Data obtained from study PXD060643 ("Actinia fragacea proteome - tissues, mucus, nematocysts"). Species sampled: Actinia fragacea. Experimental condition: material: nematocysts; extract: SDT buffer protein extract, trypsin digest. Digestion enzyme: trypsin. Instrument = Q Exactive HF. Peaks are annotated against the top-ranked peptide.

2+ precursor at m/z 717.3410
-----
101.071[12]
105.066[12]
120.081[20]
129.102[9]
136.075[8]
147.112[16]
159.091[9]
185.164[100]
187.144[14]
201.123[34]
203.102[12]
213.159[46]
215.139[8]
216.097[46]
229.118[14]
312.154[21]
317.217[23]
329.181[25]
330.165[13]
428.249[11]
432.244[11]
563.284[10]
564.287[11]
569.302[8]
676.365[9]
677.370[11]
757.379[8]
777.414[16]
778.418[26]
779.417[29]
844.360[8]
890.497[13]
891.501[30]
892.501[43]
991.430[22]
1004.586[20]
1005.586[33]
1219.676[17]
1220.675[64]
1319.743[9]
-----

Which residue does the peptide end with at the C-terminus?
The residue is lysine (K).

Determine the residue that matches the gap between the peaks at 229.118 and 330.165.
Difference 101.047, in line with threonine (T) (residue mass 101.048).

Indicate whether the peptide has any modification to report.
Yes, modified as follows: carbamidomethylation on C7.

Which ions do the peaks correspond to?
147.112 y1 | 844.360 y6 | 991.430 y7 | 229.118 b2 | 330.165 b3 | 129.102 y1-H2O | 312.154 b3-H2O | 201.123 a2 | 101.071 imm. Q | 120.081 imm. F

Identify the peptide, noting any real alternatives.
DITLFQC[Carbamidomethyl]DFFK
Match probability: 99%

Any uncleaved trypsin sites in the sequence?
None present.

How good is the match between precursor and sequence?
Against the calculated m/z of 717.3421, the error is -1.6 ppm.

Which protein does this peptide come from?
thiopurine S-methyltransferase (LOC116308911, A0A6P8J5A9, Actinia tenebrosa), residues 115 to 125.

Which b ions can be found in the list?
b2 and b3.